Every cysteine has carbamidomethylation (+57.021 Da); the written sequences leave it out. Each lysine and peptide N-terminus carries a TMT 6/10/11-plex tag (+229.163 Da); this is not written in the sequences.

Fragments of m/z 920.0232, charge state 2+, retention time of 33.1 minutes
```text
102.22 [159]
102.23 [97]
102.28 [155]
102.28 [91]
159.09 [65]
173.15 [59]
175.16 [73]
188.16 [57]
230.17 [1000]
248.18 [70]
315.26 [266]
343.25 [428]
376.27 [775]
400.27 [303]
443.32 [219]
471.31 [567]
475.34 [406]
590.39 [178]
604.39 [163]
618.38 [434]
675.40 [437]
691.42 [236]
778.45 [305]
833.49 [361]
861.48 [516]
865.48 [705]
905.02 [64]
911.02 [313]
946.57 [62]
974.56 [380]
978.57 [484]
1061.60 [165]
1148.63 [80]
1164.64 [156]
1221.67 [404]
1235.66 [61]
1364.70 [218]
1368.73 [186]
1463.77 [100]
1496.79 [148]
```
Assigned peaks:
159.09  immonium W
230.17  cleaved tag
315.26  a1
343.25  b1
376.27  y1
400.27  b2
443.32  a3
471.31  b3
475.34  y2
590.39  a4
604.39  y3
618.38  b4
675.40  b5
691.42  y4
778.45  y5
833.49  a6
861.48  b6
865.48  y6
911.02  p-H2O 2+
946.57  a7
974.56  b7
978.57  y7
1061.60  b8
1148.63  b9
1164.64  y8
1221.67  y9
1235.66  b10
1364.70  b11
1368.73  y10
1463.77  b12
1496.79  y12
Shortlist:
  LGAFGWLSSSEVK [99%]
Mods: only the fixed ones | Calculated mass: 1838.0344 Da | Explained intensity: 92% | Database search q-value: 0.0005 | From protein: Carboxylic ester hydrolase (CTHT_0031800, G0S4V4) | Protein positions: 203-215 | Species: Chaetomium thermophilum | Neutral mass: 1838.032 Da | Order not shown by the fragments: none

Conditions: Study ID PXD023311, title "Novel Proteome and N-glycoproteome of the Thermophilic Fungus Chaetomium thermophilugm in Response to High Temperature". Material from Thermochaetoides thermophila was analysed. Sample details: strain: CGMCC 3.17990; material: mycelium; medium: CCM medium; time: 3 days growth; temperature: 30, 50 and 55 °C mixed in one TMT set; fraction: 5. Digested with trypsin. Peptides were fragmented with HCD and the spectra were recorded on Q Exactive Plus.